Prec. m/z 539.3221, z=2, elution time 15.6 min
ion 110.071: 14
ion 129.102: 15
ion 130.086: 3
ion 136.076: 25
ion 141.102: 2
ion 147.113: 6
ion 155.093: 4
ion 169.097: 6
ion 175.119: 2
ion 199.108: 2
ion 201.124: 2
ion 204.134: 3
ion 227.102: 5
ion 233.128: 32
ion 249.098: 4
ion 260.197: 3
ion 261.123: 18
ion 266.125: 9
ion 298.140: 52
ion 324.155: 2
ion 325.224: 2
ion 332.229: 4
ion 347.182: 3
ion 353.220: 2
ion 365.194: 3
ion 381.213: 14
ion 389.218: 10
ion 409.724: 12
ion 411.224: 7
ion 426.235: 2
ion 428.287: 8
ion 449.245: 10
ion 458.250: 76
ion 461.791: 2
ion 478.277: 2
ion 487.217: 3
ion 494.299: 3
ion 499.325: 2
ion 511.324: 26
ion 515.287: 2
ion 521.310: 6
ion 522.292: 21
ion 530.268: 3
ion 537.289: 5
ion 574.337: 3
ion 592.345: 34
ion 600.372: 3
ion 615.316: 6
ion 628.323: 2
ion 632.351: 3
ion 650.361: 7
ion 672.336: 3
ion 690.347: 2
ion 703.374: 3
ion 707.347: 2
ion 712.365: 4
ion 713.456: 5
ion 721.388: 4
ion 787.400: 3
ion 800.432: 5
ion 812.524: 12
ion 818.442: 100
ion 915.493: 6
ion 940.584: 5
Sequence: HQVLTAPAIK, probable, 90%
Monoisotopic mass: 1076.6342 Da | Precursor error: -4.2 ppm | Cleavages seen: 8 of 9 | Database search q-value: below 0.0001 | Precursor neutral mass: 1076.630 Da | Residues whose order the peaks leave open: P7-A8
Marked peaks: 110.071: immonium H; 129.102: y_1-H2O; 130.086: y_1-NH3; 147.113: y_1; 249.098: b_2-NH3; 260.197: y_2; 266.125: b_2; 347.182: b_3-H2O; 353.220: internal-APAI; 365.194: b_3; 428.287: y_4; 461.791: y_9-H2O^2+; 478.277: b_4; 499.325: y_5; 600.372: y_6; 632.351: b_6-H2O; 650.361: b_6; 713.456: y_7; 812.524: y_8; 940.584: y_9

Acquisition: The sample was prepared from Akkermansia muciniphila ATCC BAA-835. Conditions of this sample: strain: MucT (ATCC BAA-835); material: cells; medium: basal medium; treatment: vehicle control; time: 12 h. The digestion used trypsin. Peptides were fragmented with HCD and the spectra were recorded on Orbitrap Exploris 480.